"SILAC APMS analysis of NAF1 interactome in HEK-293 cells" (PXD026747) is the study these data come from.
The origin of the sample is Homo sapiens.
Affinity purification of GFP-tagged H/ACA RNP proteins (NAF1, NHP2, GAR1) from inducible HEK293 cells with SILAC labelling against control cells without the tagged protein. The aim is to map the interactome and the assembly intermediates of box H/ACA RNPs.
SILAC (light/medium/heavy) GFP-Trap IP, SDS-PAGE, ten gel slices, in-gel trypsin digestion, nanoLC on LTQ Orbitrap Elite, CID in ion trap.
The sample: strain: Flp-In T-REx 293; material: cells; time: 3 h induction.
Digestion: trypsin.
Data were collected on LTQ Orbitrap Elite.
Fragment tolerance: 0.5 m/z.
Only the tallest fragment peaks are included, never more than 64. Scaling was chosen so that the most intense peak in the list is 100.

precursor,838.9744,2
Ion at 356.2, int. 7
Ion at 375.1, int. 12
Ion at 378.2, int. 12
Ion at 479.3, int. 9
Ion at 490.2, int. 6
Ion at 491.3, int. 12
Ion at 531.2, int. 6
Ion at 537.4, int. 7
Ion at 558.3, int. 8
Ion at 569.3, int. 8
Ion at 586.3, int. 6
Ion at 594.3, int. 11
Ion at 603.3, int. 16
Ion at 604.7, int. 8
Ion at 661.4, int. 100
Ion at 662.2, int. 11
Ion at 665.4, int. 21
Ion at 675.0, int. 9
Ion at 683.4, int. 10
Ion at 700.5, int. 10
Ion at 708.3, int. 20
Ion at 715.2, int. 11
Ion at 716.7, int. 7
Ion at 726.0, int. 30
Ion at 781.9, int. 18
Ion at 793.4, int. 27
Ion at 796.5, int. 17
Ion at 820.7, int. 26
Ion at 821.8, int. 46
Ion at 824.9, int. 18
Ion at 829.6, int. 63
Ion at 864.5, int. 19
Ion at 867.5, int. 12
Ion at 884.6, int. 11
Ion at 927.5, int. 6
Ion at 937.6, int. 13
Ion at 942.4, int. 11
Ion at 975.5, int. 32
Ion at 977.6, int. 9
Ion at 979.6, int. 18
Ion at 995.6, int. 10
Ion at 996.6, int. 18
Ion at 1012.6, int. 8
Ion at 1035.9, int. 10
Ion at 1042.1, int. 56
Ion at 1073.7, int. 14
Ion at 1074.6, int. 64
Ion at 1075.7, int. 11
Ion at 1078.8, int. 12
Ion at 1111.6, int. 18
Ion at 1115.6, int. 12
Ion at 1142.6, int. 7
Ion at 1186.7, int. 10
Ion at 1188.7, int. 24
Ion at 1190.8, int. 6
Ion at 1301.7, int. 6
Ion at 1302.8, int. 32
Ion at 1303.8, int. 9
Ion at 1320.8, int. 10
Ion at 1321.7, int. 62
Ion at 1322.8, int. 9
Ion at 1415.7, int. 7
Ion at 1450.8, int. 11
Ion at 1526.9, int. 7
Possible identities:
  LIEPLDYENVIVQK(+4), 0.98
Mods: a SILAC label on K14; Elemental formula: C77H121[2H]4N17O24; Theoretical neutral mass: 1675.9334 Da; Protein: Dedicator of cytokinesis protein 9 (DOCK9, Q9BZ29); Protein's organism: Homo sapiens; Precursor neutral mass: 1675.934 Da; Residues whose order the peaks leave open: P4-L5, Y7-V10, V12-Q13
Ions assigned: 661.4 is y11(2+) | 829.6 is precursor-H2O(2+) | 1321.7 is y11 | 726.0 is y12(2+) | 1111.6 is y9 | 996.6 is y8 | 979.6 is y8-NH3 | 491.3 is y4 | 378.2 is y3 | 1450.8 is y12 | 1186.7 is b10 | 1322.8 is y11 13C | 356.2 is b3 | 1526.9 is b13